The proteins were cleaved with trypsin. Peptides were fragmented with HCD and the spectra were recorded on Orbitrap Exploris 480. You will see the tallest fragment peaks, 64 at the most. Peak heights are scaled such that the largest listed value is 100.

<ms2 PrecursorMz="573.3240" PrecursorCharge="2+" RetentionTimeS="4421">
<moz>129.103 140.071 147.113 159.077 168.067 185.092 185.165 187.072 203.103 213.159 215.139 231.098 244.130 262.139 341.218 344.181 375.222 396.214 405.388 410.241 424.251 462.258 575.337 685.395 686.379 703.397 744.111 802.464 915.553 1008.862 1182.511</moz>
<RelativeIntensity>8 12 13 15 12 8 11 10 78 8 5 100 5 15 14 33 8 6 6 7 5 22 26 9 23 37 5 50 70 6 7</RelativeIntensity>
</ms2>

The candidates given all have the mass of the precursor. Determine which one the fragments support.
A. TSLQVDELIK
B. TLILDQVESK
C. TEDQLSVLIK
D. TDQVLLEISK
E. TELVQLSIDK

Option E. The number of matched b and y ions is 1 for A, 3 for B, 3 for C, 1 for D and 10 for E.

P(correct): 0.99
Ion assignments: 129.103 = y1-H2O | 147.113 = y1 | 185.165 = internal LV-CO | 203.103 = a2 | 213.159 = internal LV | 231.098 = b2 | 244.130 = y2-H2O | 262.139 = y2 | 341.218 = internal LVQ | 344.181 = b3 | 375.222 = y3 | 462.258 = y4 | 575.337 = y5 | 685.395 = y6-H2O | 686.379 = y6-NH3 | 703.397 = y6 | 802.464 = y7 | 915.553 = y8